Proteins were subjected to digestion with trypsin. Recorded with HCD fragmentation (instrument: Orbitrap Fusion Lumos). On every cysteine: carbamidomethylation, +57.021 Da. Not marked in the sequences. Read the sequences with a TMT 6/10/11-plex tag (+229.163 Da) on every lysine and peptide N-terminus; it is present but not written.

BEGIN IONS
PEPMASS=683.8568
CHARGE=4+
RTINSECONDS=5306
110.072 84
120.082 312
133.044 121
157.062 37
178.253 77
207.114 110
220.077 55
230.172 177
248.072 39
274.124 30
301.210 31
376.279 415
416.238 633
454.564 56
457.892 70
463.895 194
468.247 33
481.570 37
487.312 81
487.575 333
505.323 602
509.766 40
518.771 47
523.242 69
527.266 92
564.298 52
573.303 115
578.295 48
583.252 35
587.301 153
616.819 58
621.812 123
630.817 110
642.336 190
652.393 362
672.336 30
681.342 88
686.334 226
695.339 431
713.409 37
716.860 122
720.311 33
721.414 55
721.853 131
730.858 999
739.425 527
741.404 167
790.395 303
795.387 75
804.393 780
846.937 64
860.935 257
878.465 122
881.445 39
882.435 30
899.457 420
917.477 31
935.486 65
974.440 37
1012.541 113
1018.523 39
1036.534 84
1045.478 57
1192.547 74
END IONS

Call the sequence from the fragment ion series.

Precursor (4+) at m/z 683.8568: neutral mass 2731.398 Da.

Beginning at water plus a proton (19.018), read the y ions from the C-terminus:
y1 376.279: +357.261 = K(+229.16)
y2 505.323: +129.044 = E
y3 652.393: +147.070 = F
y4 739.425: +87.032 = S
y5 899.457: +160.032 = C(+57.02)
y6 1012.541: +113.084 = L/I
Last y -> MH+ (whole peptide): 1719.86 = an open gap

b ladder (N-terminus first), start = proton (1.007):
b1 301.210: +300.203 = A with the terminal +229.16
b2 416.238: +115.028 = D
b4 642.336: +226.098 = a gap that may be E + P (this step gives no order)
b5 741.404: +99.068 = V
b6 878.465: +137.061 = H
b7 935.486: +57.021 = G
b8 1036.534: +101.048 = T

Joining the ladders at b 1036.534 and y 1012.541: 684.34 = an open gap

Combined: AD{226.098}VHGT{684.34}LCSFEK. These steps give only the mass of each gap. Mass does not tell L from I, so L stands for either.

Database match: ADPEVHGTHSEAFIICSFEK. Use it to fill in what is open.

Gap 226.098 -> PE (226.095)
Gap 684.34 -> HSEAFI (684.323)
The whole peptide comes to 2731.368 Da, against 2731.398 measured.

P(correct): 0.99
Assigned peaks: 376.279: y1, 505.323: y2, 652.393: y3, 739.425: y4, 899.457: y5, 1012.541: y6, 301.210: b1, 416.238: b2, 642.336: b4, 741.404: b5, 878.465: b6, 935.486: b7, 468.247: b7(2+), 1036.534: b8, 518.771: b8(2+), 587.301: b9(2+), 630.817: b10(2+), 695.339: b11(2+), 463.895: b11(3+), 730.858: b12(2+), 487.575: b12(3+), 804.393: b13(2+), 860.935: b14(2+), 917.477: b15(2+), 487.312: y2-H2O, 721.414: y4-H2O, 881.445: y5-H2O, 882.435: y5-NH3, 1018.523: b8-H2O, 509.766: b8-H2O(2+), 578.295: b9-H2O(2+), 621.812: b10-H2O(2+), 686.334: b11-H2O(2+), 721.853: b12-H2O(2+), 795.387: b13-H2O(2+), 713.409: a5, 220.077: CS-CO internal, 248.072: CS internal, 274.124: IC internal, 110.072: H immonium, 120.082: F immonium, 133.044: C(cam) immonium, 230.172: cleaved tag